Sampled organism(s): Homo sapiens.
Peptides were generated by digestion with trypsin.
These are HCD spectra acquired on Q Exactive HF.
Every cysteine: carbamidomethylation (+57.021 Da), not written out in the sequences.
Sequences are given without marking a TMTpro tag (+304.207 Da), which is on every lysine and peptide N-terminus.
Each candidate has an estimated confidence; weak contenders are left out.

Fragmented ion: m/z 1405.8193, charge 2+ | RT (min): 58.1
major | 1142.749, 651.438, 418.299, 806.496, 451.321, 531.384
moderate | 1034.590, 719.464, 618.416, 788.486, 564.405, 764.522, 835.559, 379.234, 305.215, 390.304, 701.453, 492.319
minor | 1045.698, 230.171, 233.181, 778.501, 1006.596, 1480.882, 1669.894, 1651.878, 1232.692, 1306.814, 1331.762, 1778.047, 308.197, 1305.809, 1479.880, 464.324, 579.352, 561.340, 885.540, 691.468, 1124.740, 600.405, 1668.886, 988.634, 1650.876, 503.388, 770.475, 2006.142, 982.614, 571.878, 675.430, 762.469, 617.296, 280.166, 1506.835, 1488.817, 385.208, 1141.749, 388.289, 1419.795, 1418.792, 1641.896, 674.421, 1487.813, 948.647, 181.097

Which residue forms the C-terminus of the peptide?
Lysine (K)

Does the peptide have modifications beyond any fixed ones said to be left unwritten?
None to report.

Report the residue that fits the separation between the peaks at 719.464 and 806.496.
The spacing of 87.032 matches serine (S), whose residue mass is 87.032.

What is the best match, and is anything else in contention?
LLSTSPMPTVSSYPPLAISLK, 99%

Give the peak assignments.
451.321 y1 | 564.405 y2 | 651.438 y3 | 764.522 y4 | 835.559 y5 | 948.647 y6 | 1045.698 y7 | 1142.749 y8 | 1305.809 y9 | 1479.880 y11 | 418.299 b1 | 531.384 b2 | 618.416 b3 | 719.464 b4 | 806.496 b5 | 1034.590 b7 | 1232.692 b9 | 1331.762 b10 | 1418.792 b11 | 1668.886 b13 | 1124.740 y8-H2O | 600.405 b3-H2O | 701.453 b4-H2O | 788.486 b5-H2O | 885.540 b6-H2O | 1487.813 b12-H2O | 1650.876 b13-H2O | 390.304 a1 | 503.388 a2 | 691.468 a4 | 778.501 a5 | 1006.596 a7 | 308.197 internal PPL | 379.234 internal PPLA | 385.208 internal PTVS | 492.319 internal PPLAI | 579.352 internal PPLAIS | 305.215 intact tag | 1306.814 y9 13C | 1419.795 b11 13C | 1480.882 y11 13C | 1488.817 b12-H2O 13C | 1651.878 b13-H2O 13C | 1669.894 b13 13C

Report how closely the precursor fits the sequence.
Expected m/z 1405.8153; deviation +2.8 ppm.